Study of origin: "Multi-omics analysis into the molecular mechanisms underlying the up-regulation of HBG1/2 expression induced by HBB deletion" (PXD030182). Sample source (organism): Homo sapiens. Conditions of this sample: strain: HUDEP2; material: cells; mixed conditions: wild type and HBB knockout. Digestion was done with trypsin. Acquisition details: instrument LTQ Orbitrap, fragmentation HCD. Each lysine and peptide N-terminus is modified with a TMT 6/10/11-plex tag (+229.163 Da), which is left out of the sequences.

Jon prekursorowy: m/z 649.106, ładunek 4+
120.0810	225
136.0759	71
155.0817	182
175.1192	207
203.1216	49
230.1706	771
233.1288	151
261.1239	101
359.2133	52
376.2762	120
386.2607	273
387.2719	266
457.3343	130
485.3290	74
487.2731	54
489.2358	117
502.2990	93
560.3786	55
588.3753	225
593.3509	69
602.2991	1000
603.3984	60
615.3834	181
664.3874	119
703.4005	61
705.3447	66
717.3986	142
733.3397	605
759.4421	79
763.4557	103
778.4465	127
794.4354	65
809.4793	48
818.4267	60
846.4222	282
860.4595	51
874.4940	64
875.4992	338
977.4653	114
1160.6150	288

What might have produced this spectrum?
EGADMLMVKPGMPYLDIVR
Certainty: 0.99
Not ruled out: nothing close

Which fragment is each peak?
175.1192: y(1)+
387.2719: y(3)+
502.2990: y(4)+
615.3834: y(5)+
778.4465: y(6)+
875.4992: y(7)+
1160.6150: y(10)+
759.4421: y(11)++
874.4940: y(13)++
359.2133: b(1)+
487.2731: b(3)+
602.2991: b(4)+
733.3397: b(5)+
846.4222: b(6)+
977.4653: b(7)+
717.3986: b(9)++
794.4354: b(11)++
705.3447: a(5)+
818.4267: a(6)+
155.0817: int PG
233.1288: int PY-CO
261.1239: int PY
457.3343: int VK
489.2358: int PYLD
588.3753: int MVK
136.0759: Y immonium
230.1706: tag ion

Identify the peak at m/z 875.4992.
The m/z 875.4992 peak is y(7)+, meaning the last 7 residues (PYLDIVR), charge 1+.